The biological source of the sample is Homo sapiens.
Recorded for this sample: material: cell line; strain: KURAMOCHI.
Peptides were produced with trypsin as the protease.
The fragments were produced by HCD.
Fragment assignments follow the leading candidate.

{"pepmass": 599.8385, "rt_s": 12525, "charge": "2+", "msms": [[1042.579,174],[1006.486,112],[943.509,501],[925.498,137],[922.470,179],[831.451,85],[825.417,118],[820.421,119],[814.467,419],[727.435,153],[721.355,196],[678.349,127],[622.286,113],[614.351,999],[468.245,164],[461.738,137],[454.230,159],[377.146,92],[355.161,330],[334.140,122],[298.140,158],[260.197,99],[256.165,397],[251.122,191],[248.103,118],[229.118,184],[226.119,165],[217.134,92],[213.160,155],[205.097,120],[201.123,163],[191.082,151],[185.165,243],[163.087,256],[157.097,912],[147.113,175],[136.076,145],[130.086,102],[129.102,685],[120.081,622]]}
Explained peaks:
614.351,y5
157.097,b1
129.102,a1
943.509,y8
814.467,y7
256.165,b2
355.161,internal PQE
229.118,internal VE
147.113,y1
1042.579,y9
226.119,internal PQ
468.245,internal LPQE
201.123,internal SL
454.230,b4-H2O
727.435,y6
925.498,y8-H2O
130.086,y1-NH3
260.197,y2
Candidate peptides:
* (+43.01)-LVESLPQEIK | very high
PTMs: carbamylation on the N-terminus | Precursor error: +1.6 ppm | Cleavages seen: 7 of 9 | From protein: Large ribosomal subunit protein bL12m (MRPL12, P52815) | Location: 164-173 | Observed mass: 1197.662 Da